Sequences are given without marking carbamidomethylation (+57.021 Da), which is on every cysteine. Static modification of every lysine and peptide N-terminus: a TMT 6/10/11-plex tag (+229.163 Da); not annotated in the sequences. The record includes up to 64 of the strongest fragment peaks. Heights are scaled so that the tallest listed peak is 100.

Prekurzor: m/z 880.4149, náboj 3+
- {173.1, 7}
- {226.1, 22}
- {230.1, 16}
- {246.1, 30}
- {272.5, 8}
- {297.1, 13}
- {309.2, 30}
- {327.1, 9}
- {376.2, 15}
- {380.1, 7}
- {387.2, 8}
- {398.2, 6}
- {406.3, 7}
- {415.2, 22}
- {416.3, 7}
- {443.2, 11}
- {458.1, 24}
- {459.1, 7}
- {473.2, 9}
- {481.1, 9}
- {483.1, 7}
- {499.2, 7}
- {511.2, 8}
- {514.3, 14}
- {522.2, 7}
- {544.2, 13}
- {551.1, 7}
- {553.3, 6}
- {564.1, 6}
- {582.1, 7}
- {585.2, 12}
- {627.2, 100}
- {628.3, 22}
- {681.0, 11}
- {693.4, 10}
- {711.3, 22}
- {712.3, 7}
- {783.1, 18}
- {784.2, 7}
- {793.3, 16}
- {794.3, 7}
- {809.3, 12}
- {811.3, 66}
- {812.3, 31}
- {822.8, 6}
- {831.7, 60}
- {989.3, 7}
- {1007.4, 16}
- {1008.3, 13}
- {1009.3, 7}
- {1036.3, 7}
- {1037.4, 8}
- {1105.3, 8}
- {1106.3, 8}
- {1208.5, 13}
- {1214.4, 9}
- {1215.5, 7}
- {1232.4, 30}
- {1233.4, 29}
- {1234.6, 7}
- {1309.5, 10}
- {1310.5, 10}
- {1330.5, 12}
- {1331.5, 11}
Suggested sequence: GGAPDPSPGATATPGAPAQPSS(+79.97)PDAR
Confidence: 0.85
Other possibilities: GGAPDPSPGATATPGAPAQPS(+79.97)SPDAR, probability 0.10
Too few site-determining ions to place the modification firmly.
Mass error: +0.1 ppm
Bonds covered: 11 of 25
From protein: Zinc finger and BTB domain-containing protein 7A (ZBTB7A, O95365)
Species: Homo sapiens
Stretches of unproven order: G1-A3, P4-D5, P6-S7, P8-A10, T11-A12, P14-A16, A18-Q19, P20-S22, P23-D24, A25-R26
Annotation, taking the likeliest candidate:
* 246.1 = y2
* 458.1 = y4
* 809.3 = y7
* 1008.3 = y9
* 1105.3 = y10
* 553.3 = y10^2
* 1330.5 = y13
* 415.2 = b3
* 627.2 = b5
* 811.3 = b7
* 1036.3 = b10
* 1208.5 = b12
* 1309.5 = b13
* 711.3 = y7-H3PO4
* 387.2 = a3
* 793.3 = b7-H2O or y16-H2O^2
* 1007.4 = y10-H3PO4 or y21^2
* 416.3 = b3+i
* 459.1 = y4+i
* 628.3 = b5+i
* 812.3 = b7+i
* 1009.3 = y9+i
* 1310.5 = b13+i
* 1331.5 = y13+i

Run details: Derived from Homo sapiens. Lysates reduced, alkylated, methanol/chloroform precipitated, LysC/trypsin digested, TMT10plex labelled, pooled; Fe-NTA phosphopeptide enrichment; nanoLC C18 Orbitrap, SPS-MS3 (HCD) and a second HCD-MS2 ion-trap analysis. Experimental condition: material: liver biopsy; clinical group: chronic hepatitis C virus infection; treatment: before and after direct-acting antiviral therapy mixed in TMT plex. The instrument used was Orbitrap Fusion. Fragment masses are of low resolution, good to about 0.5 m/z.